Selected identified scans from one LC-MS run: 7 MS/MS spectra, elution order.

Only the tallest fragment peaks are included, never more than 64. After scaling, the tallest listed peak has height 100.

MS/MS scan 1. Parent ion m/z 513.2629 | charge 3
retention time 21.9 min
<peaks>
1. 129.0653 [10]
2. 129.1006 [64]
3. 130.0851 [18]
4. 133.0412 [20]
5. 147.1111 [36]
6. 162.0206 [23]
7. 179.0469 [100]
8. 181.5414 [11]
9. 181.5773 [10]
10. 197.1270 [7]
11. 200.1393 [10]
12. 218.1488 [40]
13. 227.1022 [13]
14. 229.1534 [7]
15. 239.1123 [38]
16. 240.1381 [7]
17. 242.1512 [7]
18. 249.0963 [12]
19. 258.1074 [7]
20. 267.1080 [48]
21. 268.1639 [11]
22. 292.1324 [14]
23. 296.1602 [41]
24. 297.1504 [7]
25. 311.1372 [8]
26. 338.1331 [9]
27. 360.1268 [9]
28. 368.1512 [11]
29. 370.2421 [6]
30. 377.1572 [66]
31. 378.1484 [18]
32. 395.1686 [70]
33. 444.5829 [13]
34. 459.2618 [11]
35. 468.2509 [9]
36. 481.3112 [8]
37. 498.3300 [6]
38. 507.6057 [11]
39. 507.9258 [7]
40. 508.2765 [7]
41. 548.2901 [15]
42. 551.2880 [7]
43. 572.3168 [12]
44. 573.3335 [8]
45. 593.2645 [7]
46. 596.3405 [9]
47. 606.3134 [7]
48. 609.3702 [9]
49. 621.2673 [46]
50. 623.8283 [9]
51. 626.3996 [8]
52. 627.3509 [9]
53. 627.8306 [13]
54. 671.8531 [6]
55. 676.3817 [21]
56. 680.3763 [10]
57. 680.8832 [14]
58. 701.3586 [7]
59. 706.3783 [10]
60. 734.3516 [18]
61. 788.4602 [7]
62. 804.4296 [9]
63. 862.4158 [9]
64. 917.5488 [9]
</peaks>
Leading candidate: HEQPELQKKQLC[+57.0215] (prob. 0.99)
Mods: carbamidomethylation on C12
Calculated mass: 1536.7719 Da
Intensity explained: 54%
Backbone bonds with an ion: 8 of 11
Annotated peaks:
* 179.0469 = y1
* 227.1022 = int PE
* 239.1123 = a2
* 242.1512 = int LQ
* 249.0963 = b2-H2O
* 258.1074 = int EQ
* 267.1080 = b2
* 292.1324 = y2
* 311.1372 = b5²⁺
* 377.1572 = b3-H2O
* 395.1686 = b3
* 459.2618 = y7²⁺
* 548.2901 = y4
* 551.2880 = b9-NH3²⁺
* 572.3168 = y9²⁺
* 596.3405 = int PELQK
* 621.2673 = b5
* 623.8283 = b10²⁺
* 627.8306 = y10-NH3²⁺
* 671.8531 = b11-NH3²⁺
* 676.3817 = y5
* 680.3763 = b11²⁺
* 680.8832 = b11²⁺ M+1
* 734.3516 = b6
* 804.4296 = y6
* 862.4158 = b7

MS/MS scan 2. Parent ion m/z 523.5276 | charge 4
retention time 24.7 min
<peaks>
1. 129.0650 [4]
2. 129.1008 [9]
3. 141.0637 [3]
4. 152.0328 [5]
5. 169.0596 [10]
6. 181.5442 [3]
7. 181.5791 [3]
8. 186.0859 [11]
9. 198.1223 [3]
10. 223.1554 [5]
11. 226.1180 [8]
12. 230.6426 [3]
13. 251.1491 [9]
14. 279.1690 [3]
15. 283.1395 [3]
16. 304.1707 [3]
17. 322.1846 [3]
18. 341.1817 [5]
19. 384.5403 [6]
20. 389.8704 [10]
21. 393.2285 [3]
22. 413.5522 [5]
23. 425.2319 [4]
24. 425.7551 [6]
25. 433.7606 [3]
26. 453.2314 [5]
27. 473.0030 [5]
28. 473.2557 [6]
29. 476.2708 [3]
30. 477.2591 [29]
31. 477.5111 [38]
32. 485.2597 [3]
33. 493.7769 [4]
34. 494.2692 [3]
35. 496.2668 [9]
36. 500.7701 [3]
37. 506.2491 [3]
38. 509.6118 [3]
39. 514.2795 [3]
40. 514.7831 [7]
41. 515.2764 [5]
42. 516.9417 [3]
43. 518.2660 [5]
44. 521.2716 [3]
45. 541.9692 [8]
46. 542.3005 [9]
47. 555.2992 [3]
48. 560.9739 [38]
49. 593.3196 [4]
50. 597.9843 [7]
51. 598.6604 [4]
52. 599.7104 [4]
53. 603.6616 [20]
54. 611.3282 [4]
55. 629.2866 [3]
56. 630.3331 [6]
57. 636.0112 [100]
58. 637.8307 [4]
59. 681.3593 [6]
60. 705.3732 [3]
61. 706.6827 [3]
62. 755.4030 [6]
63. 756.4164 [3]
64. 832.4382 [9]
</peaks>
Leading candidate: GQPQGPPRPPQGGRPSRPPQ (prob. 0.90)
Mods: none
Calculated mass: 2090.0882 Da
Intensity explained: 54%
Backbone bonds with an ion: 9 of 19
Annotated peaks:
* 129.0650 = y1-H2O
* 169.0596 = b2-NH3
* 186.0859 = b2
* 226.1180 = y2-H2O
* 283.1395 = b3
* 341.1817 = y3
* 425.2319 = y12³⁺
* 477.2591 = y13³⁺
* 509.6118 = y14³⁺
* 541.9692 = y15³⁺
* 542.3005 = y15³⁺ M+1
* 560.9739 = y16³⁺
* 603.6616 = y17³⁺
* 636.0112 = y18³⁺
* 681.3593 = y6
* 755.4030 = y14-NH3²⁺
* 832.4382 = y16-NH3²⁺

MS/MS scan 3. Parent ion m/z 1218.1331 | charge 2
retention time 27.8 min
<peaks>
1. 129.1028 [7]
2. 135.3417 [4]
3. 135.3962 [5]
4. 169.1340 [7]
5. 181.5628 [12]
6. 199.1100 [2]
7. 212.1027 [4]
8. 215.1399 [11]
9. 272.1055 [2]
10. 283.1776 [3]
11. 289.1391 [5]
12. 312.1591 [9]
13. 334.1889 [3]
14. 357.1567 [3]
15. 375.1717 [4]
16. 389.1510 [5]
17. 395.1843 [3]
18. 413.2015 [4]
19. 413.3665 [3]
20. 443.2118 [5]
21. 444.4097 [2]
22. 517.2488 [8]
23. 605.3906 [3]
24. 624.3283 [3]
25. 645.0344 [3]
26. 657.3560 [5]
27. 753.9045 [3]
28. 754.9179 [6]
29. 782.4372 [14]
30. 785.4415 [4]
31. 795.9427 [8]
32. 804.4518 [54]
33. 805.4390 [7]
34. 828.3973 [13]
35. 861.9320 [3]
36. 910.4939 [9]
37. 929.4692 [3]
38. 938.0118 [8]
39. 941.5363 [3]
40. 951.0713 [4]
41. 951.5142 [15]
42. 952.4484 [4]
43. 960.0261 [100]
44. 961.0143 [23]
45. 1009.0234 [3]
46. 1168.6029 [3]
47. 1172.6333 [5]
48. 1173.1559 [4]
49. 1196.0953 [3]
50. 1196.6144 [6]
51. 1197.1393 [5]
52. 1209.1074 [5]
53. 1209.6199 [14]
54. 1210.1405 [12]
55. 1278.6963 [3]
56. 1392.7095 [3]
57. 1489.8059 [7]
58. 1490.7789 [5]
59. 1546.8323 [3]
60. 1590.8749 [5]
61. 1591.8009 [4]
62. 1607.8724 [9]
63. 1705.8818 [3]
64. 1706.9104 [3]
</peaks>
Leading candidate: KC[+57.0215]LDPVDTPNPTRRKPGKC[+57.0215]PV (prob. 0.90)
Mods: carbamidomethylation on C2 and carbamidomethylation on C19
Calculated mass: 2434.2573 Da
Intensity explained: 60%
Backbone bonds with an ion: 8 of 20
Annotated peaks:
* 199.1100 = int TP
* 212.1027 = int PN
* 215.1399 = y2
* 272.1055 = b2-NH3
* 283.1776 = int KPG
* 289.1391 = b2
* 312.1591 = int DPV
* 375.1717 = y3
* 389.1510 = int C[+57.0215]LD
* 443.2118 = int PGKC[+57.0215]
* 517.2488 = b4
* 657.3560 = y6
* 785.4415 = y7
* 795.9427 = y14-NH3²⁺
* 804.4518 = y14²⁺
* 828.3973 = b7
* 941.5363 = y8
* 951.5142 = y17-NH3²⁺
* 960.0261 = y17²⁺
* 1009.0234 = y18-NH3²⁺
* 1209.6199 = precursor-NH3²⁺
* 1278.6963 = y11-NH3
* 1489.8059 = y13-NH3
* 1590.8749 = y14-NH3
* 1607.8724 = y14
* 1705.8818 = y15-NH3

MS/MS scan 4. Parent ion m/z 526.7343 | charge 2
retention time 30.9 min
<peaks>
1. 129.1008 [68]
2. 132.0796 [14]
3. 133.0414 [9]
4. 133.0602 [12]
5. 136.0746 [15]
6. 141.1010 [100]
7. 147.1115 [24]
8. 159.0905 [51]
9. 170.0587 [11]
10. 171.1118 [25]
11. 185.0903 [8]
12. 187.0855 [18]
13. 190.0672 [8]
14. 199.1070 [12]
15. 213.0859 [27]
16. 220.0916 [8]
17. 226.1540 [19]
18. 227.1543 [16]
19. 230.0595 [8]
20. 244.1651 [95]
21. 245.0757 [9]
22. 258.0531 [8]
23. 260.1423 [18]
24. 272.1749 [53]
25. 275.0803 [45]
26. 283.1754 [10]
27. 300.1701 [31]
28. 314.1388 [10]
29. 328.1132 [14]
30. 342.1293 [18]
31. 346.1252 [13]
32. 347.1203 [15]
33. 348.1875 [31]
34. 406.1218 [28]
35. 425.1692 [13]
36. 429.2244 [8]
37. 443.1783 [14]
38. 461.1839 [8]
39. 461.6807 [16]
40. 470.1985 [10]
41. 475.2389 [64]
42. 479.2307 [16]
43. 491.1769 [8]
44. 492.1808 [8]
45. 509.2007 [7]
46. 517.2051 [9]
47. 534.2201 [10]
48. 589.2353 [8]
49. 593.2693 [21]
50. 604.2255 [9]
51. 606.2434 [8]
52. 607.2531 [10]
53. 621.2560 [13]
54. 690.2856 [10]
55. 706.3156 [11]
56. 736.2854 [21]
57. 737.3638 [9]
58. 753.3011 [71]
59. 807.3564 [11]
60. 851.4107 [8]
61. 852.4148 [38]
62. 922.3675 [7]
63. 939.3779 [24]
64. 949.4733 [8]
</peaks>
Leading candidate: IWC[+57.0215]NMKSN (prob. 0.99)
Mods: carbamidomethylation on C3
Calculated mass: 1051.4579 Da
Intensity explained: 29%
Backbone bonds with an ion: 7 of 7
Annotated peaks:
* 133.0414 = imm. C(cam)
* 133.0602 = y1
* 159.0905 = imm. W
* 220.0916 = y2
* 272.1749 = a2
* 300.1701 = b2
* 348.1875 = y3
* 406.1218 = int C[+57.0215]NM
* 461.1839 = y7-H2O²⁺
* 461.6807 = y7-NH3²⁺
* 470.1985 = y7²⁺
* 479.2307 = y4
* 593.2693 = y5
* 753.3011 = y6
* 939.3779 = y7

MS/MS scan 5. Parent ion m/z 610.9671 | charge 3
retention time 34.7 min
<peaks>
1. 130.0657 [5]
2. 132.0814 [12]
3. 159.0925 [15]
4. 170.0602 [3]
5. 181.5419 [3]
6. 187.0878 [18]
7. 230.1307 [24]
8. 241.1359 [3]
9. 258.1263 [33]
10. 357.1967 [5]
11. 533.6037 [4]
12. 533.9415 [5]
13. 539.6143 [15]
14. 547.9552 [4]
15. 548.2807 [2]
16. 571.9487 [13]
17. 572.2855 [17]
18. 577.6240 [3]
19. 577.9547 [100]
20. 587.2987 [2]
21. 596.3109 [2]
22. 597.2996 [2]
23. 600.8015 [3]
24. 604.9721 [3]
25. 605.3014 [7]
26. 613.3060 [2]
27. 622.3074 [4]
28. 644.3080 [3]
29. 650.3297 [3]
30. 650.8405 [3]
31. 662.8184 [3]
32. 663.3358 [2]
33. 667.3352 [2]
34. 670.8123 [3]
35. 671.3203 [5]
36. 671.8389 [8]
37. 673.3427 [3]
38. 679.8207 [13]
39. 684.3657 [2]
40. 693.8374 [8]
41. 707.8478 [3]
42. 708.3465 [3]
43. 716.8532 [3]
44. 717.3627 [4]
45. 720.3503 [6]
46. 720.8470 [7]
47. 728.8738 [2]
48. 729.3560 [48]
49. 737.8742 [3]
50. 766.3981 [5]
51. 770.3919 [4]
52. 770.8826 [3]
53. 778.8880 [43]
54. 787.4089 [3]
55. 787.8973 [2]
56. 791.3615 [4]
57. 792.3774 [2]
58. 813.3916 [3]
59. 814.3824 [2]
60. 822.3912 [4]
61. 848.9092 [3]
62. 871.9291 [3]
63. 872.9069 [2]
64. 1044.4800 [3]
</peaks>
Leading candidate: AWVAWRNRC[+57.0215]QNRDV (prob. 0.90)
Mods: carbamidomethylation on C9
Calculated mass: 1829.8856 Da
Intensity explained: 38%
Backbone bonds with an ion: 4 of 13
Annotated peaks:
* 159.0925 = imm. W
* 230.1307 = a2
* 258.1263 = b2
* 357.1967 = b3
* 600.8015 = b9²⁺
* 604.9721 = precursor-H2O³⁺
* 605.3014 = precursor-NH3³⁺
* 613.3060 = y5-H2O
* 693.8374 = y10-NH3²⁺
* 729.3560 = y11-NH3²⁺
* 778.8880 = y12-NH3²⁺
* 791.3615 = y6
* 848.9092 = b13-NH3²⁺
* 871.9291 = y13-NH3²⁺
* 1044.4800 = y8-NH3

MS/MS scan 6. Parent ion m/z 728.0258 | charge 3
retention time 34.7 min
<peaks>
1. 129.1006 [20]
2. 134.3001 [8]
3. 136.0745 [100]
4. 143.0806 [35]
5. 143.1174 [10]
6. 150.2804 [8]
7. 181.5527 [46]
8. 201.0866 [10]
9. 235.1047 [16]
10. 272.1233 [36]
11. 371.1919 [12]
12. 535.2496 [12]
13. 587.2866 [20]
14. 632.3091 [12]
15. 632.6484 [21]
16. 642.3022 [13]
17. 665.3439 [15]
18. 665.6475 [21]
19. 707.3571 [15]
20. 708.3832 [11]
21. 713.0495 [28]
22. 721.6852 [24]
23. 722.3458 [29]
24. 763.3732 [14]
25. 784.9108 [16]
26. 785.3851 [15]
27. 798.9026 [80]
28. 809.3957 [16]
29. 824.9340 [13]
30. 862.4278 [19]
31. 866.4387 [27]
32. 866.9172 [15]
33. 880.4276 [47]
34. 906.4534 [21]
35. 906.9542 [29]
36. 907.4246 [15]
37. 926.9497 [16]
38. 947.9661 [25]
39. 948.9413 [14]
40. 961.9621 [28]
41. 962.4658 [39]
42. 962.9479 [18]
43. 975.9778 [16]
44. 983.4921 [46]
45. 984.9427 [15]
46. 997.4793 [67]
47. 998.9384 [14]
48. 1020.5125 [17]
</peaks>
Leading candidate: AAEVYGTERQPRTHYYAVA (prob. 0.90)
Mods: none
Calculated mass: 2181.0603 Da
Intensity explained: 47%
Backbone bonds with an ion: 7 of 18
Annotated peaks:
* 136.0745 = imm. Y
* 143.0806 = b2
* 201.0866 = int AE
* 272.1233 = b3
* 371.1919 = b4
* 722.3458 = precursor-NH3³⁺
* 798.9026 = b14²⁺
* 880.4276 = b15²⁺
* 906.4534 = y15²⁺
* 906.9542 = y15²⁺ M+1
* 961.9621 = b16²⁺
* 962.4658 = y8-H2O
* 997.4793 = b17²⁺
* 1020.5125 = y17²⁺

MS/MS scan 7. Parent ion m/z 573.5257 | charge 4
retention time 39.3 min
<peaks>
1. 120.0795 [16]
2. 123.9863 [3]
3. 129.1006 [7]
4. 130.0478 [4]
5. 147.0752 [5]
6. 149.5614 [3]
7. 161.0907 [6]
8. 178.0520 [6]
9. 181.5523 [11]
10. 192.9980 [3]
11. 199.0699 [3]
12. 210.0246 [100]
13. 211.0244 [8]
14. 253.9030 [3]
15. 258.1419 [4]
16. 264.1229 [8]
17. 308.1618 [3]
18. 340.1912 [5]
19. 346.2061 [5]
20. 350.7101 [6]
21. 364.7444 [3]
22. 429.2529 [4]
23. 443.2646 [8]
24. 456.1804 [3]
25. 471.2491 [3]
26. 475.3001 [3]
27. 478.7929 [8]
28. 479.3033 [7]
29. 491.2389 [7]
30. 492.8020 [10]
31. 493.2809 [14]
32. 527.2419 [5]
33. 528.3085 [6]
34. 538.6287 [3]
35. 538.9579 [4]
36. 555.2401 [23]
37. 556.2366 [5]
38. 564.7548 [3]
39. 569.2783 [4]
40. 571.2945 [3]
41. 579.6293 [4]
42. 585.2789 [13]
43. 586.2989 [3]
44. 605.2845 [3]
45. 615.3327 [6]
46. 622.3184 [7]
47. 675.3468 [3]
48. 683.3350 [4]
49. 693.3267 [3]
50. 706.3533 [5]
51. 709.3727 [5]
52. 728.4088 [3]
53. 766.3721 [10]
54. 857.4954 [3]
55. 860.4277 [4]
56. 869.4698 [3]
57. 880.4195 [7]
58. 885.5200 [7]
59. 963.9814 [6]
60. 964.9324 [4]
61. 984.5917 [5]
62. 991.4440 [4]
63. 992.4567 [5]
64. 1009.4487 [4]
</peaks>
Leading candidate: GM[+15.9949]HGGVPGGKQFIENGSEFAQK (prob. 0.90)
Mods: oxidation on M2
Calculated mass: 2290.0801 Da
Intensity explained: 31%
Backbone bonds with an ion: 8 of 21
Annotated peaks:
* 120.0795 = imm. F
* 258.1419 = y2-NH3
* 346.2061 = y3
* 491.2389 = b6-CH4SO
* 493.2809 = y4
* 527.2419 = a6
* 555.2401 = b6
* 569.2783 = precursor-NH3⁴⁺
* 579.6293 = y16³⁺
* 585.2789 = b12²⁺
* 605.2845 = y5-NH3
* 622.3184 = y5
* 706.3533 = b14²⁺
* 766.3721 = y7
* 860.4277 = y16-NH3²⁺
* 880.4195 = y8
* 964.9324 = b19-NH3²⁺
* 991.4440 = y9-H2O
* 1009.4487 = y9

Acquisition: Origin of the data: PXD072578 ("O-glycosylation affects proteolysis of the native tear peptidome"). The sample material stems from Homo sapiens. Sample details: material: tear fluid; extract: endogenous peptides (10 kDa filtrate). The peptides were analyzed without enzymatic digestion. Which instrument and fragmentation? Orbitrap Eclipse and HCD.